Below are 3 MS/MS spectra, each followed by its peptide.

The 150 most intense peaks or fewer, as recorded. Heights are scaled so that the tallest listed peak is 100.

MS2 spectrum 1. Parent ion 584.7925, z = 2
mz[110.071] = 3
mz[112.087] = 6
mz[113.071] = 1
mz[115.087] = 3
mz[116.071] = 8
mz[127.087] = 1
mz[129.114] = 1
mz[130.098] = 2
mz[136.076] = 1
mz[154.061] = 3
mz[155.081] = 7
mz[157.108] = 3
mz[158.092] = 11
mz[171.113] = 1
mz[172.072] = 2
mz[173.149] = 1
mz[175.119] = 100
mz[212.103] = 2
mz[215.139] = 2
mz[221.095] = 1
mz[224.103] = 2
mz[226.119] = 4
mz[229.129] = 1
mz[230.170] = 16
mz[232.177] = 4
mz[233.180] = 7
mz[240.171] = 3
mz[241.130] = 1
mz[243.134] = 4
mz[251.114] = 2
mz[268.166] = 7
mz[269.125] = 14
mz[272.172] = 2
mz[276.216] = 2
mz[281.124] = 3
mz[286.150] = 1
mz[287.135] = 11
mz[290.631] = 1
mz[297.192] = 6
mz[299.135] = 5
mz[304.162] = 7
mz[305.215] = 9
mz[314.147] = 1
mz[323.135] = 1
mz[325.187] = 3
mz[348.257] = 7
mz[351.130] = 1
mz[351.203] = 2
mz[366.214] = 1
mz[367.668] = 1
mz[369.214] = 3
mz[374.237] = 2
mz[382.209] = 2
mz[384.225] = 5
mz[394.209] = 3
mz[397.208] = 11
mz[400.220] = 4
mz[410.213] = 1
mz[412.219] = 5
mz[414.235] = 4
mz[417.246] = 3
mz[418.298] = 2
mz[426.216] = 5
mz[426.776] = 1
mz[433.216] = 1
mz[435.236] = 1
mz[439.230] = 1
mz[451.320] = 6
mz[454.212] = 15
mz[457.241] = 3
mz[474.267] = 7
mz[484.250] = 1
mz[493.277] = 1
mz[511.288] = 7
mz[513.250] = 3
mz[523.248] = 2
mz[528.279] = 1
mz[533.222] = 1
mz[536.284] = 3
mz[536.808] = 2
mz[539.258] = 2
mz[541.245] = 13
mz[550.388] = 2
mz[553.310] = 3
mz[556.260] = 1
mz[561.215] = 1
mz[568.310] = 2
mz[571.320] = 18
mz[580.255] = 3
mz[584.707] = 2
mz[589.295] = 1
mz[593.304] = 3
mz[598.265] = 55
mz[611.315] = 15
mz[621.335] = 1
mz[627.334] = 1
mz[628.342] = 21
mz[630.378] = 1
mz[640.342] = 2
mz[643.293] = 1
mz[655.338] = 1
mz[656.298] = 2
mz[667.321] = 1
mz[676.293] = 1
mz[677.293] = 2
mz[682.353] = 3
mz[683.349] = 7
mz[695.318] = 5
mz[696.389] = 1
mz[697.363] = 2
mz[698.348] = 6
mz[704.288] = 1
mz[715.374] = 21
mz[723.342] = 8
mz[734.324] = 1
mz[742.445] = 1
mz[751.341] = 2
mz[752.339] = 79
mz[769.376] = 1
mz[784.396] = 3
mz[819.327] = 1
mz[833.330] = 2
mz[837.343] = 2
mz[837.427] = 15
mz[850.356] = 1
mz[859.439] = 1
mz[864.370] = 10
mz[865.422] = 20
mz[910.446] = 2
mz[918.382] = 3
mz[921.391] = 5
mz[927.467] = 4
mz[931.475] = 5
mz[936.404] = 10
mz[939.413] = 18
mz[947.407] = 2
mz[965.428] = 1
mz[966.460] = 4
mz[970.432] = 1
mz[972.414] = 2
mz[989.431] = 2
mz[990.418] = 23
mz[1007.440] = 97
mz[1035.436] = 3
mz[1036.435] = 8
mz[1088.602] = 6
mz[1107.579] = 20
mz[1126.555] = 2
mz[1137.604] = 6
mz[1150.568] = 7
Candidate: [+304.2071]-C[+45.9877]SGPGLER
Assignment confidence: probable
Source protein: Filamin-A (Flna, Q8BTM8) | Species: Mus musculus | Measured neutral mass: 1167.570 Da
Identified fragments:
* 175.119 = y1
* 752.339 = b5
* 598.265 = b3
* 715.374 = y7
* 628.342 = y6
* 865.422 = b6
* 571.320 = y5
* 837.427 = a6
* 454.212 = b1
* 611.315 = y6-NH3
* 541.245 = b2
* 397.208 = int(PGLE)
* 158.092 = y1-NH3
* 287.135 = y2-NH3
* 305.215 = cleaved tag
* 268.166 = int(PGL)
* 304.162 = y2
* 474.267 = y4
* 155.081 = int(GP)
* 698.348 = y7-NH3
* 112.087 = immonium R-NH3
* 426.216 = a1
* 299.135 = int(SGPG)
* 695.318 = b4
* 400.220 = y3-NH3
* 243.134 = int(LE)
* 417.246 = y3
* 580.255 = b3-H2O
* 157.108 = y1-H2O
* 553.310 = y5-H2O
* 325.187 = int(GPGL)
* 513.250 = a2
* 457.241 = y4-NH3
* 212.103 = int(GPG)
* 697.363 = y7-H2O
* 215.139 = int(LE-CO)
* 129.114 = immonium R
* 127.087 = int(GP-CO)
* 171.113 = int(GL)
* 734.324 = b5-H2O
* 286.150 = y2-H2O
* 667.321 = a4

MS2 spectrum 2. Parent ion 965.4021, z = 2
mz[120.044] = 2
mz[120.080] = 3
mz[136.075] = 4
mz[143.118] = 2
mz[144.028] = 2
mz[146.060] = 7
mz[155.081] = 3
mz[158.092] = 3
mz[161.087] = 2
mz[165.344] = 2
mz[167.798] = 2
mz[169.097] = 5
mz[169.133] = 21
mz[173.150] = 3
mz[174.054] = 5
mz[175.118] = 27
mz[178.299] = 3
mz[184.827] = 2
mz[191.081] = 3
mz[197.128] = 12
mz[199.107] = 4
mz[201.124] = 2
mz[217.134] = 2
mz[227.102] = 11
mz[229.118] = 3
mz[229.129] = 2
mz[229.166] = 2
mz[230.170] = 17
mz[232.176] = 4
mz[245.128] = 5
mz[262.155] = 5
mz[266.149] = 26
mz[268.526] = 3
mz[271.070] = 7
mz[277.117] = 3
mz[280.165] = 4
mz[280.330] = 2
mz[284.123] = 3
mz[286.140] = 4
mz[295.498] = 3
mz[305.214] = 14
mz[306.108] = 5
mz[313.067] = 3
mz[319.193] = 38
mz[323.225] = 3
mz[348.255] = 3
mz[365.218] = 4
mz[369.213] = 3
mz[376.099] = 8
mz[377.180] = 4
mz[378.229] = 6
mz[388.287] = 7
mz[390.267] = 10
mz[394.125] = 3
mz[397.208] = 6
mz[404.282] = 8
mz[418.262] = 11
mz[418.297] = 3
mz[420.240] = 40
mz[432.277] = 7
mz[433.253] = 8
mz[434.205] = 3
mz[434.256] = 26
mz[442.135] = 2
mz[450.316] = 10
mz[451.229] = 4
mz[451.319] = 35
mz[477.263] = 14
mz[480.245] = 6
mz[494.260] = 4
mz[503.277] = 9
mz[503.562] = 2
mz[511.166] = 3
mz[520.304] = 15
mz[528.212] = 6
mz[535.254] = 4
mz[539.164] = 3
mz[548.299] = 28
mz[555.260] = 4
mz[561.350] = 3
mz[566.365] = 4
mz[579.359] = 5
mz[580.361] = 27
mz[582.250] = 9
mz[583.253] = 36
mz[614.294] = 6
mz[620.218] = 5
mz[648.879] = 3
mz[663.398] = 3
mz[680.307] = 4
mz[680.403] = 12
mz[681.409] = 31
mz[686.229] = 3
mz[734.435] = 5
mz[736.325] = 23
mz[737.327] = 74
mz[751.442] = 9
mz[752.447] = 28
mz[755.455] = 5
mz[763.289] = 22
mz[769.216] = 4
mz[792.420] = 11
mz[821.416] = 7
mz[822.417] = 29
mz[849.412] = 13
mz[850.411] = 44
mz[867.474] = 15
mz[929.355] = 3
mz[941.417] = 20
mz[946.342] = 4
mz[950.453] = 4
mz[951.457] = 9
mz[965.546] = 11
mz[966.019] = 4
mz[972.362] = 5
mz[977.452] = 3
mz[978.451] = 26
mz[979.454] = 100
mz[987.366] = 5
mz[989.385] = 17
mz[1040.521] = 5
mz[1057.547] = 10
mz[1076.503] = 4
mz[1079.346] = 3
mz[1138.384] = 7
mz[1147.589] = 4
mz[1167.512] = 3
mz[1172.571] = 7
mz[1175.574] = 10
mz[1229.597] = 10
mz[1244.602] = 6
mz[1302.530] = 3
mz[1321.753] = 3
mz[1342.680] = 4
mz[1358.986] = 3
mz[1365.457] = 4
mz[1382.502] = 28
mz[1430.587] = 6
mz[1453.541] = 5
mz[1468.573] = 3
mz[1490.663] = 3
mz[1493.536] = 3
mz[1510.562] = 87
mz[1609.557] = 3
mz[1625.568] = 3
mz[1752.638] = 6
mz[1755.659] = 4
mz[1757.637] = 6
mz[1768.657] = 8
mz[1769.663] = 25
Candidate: [+304.2071]-DGAPFC[+45.9877]PEC[+45.9877]YFER
Assignment confidence: probable
Source protein: Transforming growth factor beta-1-induced transcript 1 protein (Tgfb1i1, Q62219) | Species: Mus musculus | Measured neutral mass: 1928.790 Da
Identified fragments:
* 1510.562 = y12
* 420.240 = b1
* 1382.502 = y10
* 548.299 = b3
* 175.118 = y1
* 763.289 = y5
* 941.417 = b6
* 989.385 = y7
* 520.304 = a3
* 477.263 = b2
* 305.214 = cleaved tag
* 792.420 = b5
* 376.099 = int(C[+45.9877]PE)
* 1138.384 = y8
* 614.294 = y4
* 620.218 = int(PFC[+45.9877]PE)
* 972.362 = y7-NH3
* 1453.541 = y11
* 136.075 = immonium Y
* 769.216 = int(PFC[+45.9877]PEC[+45.9877])
* 451.229 = y3
* 1493.536 = y12-NH3
* 434.205 = y3-NH3
* 1167.512 = b8
* 120.080 = immonium F
* 394.125 = int(PFC[+45.9877])
* 539.164 = int(PEC[+45.9877]Y)
* 686.229 = int(PEC[+45.9877]YF)
* 158.092 = y1-NH3

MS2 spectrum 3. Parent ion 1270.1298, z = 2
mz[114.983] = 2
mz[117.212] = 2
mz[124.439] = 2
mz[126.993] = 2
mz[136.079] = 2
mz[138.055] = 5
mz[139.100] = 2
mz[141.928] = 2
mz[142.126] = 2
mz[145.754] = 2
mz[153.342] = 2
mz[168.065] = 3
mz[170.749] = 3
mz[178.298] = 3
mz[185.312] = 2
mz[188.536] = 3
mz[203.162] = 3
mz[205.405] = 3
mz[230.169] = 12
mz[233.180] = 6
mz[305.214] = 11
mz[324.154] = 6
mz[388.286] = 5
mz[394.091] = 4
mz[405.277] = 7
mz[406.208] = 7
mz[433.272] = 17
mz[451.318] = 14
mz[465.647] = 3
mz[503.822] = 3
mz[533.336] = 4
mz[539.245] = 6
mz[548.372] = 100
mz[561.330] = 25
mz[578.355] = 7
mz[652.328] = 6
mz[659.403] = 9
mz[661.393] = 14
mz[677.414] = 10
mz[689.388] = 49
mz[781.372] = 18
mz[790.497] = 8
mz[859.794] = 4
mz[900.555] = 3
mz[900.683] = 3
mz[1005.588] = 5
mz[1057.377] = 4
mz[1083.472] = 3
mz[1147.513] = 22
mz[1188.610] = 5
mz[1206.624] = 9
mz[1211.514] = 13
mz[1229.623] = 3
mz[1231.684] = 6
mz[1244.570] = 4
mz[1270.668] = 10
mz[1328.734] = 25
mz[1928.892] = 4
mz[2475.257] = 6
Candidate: [+304.2071]-QQQPC[+45.9877]M[+15.9949]EPPESQLEPK[+304.2071]
Assignment confidence: probable
Measured neutral mass: 2538.245 Da
Identified fragments:
* 548.372 = y2
* 689.388 = b3
* 561.330 = b2
* 1328.734 = y9
* 1147.513 = b7-CH4SO
* 433.272 = b1
* 451.318 = y1
* 661.393 = a3
* 1211.514 = b7
* 305.214 = cleaved tag
* 677.414 = y3
* 659.403 = y3-H2O
* 790.497 = y4
* 405.277 = a1
* 324.154 = int(EPP)
* 652.328 = int(PPESQL)
* 539.245 = int(PPESQ)
* 1231.684 = y8
* 1005.588 = y6
* 1244.570 = b8-CH4SO
* 394.091 = int(PC[+45.9877]M[+15.9949])
* 533.336 = a2

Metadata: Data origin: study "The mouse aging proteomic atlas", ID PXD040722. Species of origin: Mus musculus. The peptides result from digestion with trypsin. Instrument for these spectra: Orbitrap Fusion Lumos.